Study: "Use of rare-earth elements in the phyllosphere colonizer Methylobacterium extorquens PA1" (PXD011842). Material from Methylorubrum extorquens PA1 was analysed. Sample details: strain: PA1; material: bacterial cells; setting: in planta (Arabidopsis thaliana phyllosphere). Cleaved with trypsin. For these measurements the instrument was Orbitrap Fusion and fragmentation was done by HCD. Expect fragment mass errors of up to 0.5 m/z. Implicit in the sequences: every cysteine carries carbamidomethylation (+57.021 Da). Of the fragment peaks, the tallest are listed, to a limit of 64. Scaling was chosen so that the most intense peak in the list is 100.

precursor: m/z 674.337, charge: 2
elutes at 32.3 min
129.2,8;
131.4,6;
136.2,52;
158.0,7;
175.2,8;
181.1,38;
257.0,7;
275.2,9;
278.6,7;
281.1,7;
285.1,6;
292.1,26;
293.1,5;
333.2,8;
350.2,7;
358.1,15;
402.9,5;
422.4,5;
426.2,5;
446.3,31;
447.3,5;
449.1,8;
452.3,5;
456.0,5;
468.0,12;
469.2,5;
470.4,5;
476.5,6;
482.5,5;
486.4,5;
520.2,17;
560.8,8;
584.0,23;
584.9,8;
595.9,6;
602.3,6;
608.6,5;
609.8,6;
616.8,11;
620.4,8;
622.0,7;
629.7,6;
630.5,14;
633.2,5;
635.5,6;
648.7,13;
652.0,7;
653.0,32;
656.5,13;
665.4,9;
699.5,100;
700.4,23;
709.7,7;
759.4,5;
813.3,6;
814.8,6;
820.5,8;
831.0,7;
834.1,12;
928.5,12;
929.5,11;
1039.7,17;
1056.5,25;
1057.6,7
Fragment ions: 175.2 y1; 275.2 b2-NH3; 292.1 b2; 333.2 y3; 446.3 y4; 447.3 y4 13C; 584.0 y11-H2O²⁺; 602.3 y6; 665.4 prec-H2O²⁺; 699.5 y7; 700.4 y7 13C; 928.5 y9; 1056.5 y10; 1057.6 y10 13C
Ranking:
  YQQNDPGVLASR | 0.99
Modifications: none; Intensity explained: 38%; Precursor neutral mass: 1346.659 Da; Residues the ladder does not order: Y1-Q2, N4-D5, G7-V8, A10-S11